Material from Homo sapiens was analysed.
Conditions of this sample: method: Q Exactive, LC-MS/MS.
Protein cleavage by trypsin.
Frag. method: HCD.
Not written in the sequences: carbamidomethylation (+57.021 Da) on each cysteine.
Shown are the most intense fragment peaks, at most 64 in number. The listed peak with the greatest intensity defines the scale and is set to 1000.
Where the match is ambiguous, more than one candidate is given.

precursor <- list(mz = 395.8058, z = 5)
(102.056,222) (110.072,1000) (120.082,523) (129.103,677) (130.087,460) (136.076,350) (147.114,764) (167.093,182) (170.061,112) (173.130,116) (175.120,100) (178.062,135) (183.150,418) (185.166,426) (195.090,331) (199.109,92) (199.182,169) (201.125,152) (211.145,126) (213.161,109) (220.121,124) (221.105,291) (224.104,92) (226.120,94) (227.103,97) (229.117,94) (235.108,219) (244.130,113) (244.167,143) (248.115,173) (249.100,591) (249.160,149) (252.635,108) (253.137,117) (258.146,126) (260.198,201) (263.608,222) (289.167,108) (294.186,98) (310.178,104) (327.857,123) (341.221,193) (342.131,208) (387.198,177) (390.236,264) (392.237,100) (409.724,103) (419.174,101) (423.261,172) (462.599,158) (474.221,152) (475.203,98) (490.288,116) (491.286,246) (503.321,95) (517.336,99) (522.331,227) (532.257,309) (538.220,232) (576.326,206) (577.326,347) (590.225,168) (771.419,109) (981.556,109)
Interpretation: [Gln->pyro-Glu]-QHPEDPIGHPIMHLSGVK
Chance of being right: 90%
PTMs: cyclisation to pyroglutamate on the N-terminus; Formula: C88H135N25O25S; Precursor error: +7.3 ppm; Share of listed intensity explained: 43%; Observed mass: 1973.993 Da
Ions assigned: {"imm. E": 102.056, "imm. H": 110.072, "y1-H2O": 129.103, "y1-NH3": 130.087, "y1": 147.114, "a2": 221.105, "internal SGV-H2O": 226.120, "internal SGV": 244.130, "b2": 249.100, "internal LSG": 258.146, "y9+++": 327.857, "internal PED": 342.131, "y4": 390.236, "y13+++": 462.599, "b4": 475.203, "y9++": 491.286, "y5": 503.321, "b5": 590.225, "y7": 771.419, "y9": 981.556}